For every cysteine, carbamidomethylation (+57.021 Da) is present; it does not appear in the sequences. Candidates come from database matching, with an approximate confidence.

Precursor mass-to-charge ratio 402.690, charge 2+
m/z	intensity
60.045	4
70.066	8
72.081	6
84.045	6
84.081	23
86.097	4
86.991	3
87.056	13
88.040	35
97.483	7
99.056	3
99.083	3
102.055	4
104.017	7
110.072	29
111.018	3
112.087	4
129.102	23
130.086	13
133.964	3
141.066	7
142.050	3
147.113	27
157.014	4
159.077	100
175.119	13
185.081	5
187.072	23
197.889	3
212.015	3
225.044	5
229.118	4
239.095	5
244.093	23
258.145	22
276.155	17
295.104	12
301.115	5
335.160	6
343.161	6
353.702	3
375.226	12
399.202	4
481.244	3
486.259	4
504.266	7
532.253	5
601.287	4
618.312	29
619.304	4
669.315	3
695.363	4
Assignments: 147.113: y1 +K; 276.155: y2 +E; 375.226: y3 +V; 504.266: y4 +E; 618.312: y5 +N; 187.072: b2 +DA; 301.115: b3 +N; 129.102: y1-H2O; 130.086: y1-NH3; 258.145: y2-H2O; 486.259: y4-H2O; 601.287: y5-NH3; 88.040: a1; 159.077: a2; 229.118: internal-EV; 244.093: internal-NE; 343.161: internal-NEV; 72.081: immonium V; 84.045: immonium E-H2O; 84.081: immonium K-NH3; 87.056: immonium N; 102.055: immonium E
Peptide matches:
- DANEVEK, high
Elemental formula: C32H53N9O15
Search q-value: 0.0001
Protein match: Scinderin (Scin, Q60604)
Position in protein: 661-667
Species: Mus musculus
Observed mass: 803.365 Da
Order not shown by the fragments: D1-A2

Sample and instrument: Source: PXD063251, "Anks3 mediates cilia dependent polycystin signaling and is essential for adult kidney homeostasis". Biological source: Mus musculus. Sample conditions: strain: Pkd1 flox/flox; Pax8rtTA; TetOCre; material: primary kidney cell culture; extract: anti-Anks3 immunoprecipitate, 75 kDa gel band. The peptides come from proteins digested with trypsin. Instrument used: Q Exactive Plus.